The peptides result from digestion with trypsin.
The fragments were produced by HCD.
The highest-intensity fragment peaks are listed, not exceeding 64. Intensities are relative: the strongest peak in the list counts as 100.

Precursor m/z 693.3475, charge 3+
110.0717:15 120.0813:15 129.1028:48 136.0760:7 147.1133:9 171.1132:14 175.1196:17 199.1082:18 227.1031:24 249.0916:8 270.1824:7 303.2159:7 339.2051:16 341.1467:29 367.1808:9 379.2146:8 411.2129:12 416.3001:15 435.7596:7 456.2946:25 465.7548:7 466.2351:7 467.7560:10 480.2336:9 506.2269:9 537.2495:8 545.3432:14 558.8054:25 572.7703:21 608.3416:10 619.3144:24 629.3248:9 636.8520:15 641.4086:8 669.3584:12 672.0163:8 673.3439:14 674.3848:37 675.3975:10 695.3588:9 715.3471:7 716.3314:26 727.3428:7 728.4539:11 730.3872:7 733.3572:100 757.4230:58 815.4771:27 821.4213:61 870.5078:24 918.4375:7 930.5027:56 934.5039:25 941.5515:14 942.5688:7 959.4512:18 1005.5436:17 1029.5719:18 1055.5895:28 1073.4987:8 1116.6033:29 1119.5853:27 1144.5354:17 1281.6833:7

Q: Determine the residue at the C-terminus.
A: K = lysine.

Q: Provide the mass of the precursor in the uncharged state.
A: Using (m/z − 1.00728) × 3, the mass is 2077.021 Da.

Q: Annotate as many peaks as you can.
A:
147.11 y1 +K
303.22 y2 +R
416.30 y3 +L
545.34 y4 +E
674.38 y5 +E
821.42 y6 +M[Oxidation]
411.21 y6^2
934.50 y7 +I
467.76 y7^2
1005.54 y8 +A
1119.59 y9 +N
673.34 y11^2 +PE
506.23 b4
619.31 b5 +I
733.36 b6 +N
367.18 b6^2
959.45 b8 +PE
480.23 b8^2
1073.50 b9 +N
537.25 b9^2
1144.54 b10 +A
572.77 b10^2
129.10 y1-H2O
757.42 y6-CH4SO
379.21 y6-CH4SO^2
870.51 y7-CH4SO
435.76 y7-CH4SO^2
1055.59 y9-CH4SO
1281.68 y11-CH4SO
669.36 b6-CH4SO
715.35 b6-H2O
716.33 b6-NH3
672.02 precursor-CH4SO^3
199.11 int. PE-CO
227.10 int. PE
249.09 int. TM[Oxidation]
341.15 int. NPE

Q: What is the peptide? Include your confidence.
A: {"KTM[Oxidation]EINPENAIM[Oxidation]EELRK": "confident"}

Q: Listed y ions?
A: y1, y2, y3, y4, y5, y6, y7, y8, y9 and y11.

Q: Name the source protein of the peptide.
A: Heat shock protein 90 (LOC100125696, F4Y594), residues 605 to 621 (shared; other genes: 6).

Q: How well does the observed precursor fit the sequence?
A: The calculated m/z equals 693.3467; accordingly, the error equals +1.1 ppm.

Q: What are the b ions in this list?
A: b4, b5, b6, b8, b9 and b10.